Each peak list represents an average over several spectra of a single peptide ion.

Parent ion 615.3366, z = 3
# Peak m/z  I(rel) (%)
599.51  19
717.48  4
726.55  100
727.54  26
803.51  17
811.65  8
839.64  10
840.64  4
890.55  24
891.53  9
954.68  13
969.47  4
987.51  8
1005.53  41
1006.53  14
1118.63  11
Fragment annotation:
mz,ion
599.51,a_5
726.55,b_6
727.54,b_6+i
803.51,y_7
811.65,a_7
839.64,b_7
890.55,y_8
891.53,y_8+i
954.68,b_8
987.51,y_9-18
1005.53,y_9
1006.53,y_9+i
1118.63,y_10
Peptide candidates:
1. RPLFLVIDSSTSYAFK [0.90]
Calculated mass: 1842.9880 Da; Intensity explained: 96%; Bond coverage: 4 of 15; Order taken from the database: R1-V6, S10-K16

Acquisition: The sample was prepared from Zea mays. MS/MS fragmentation: HCD. Fragment m/z values are accurate only to about 0.5.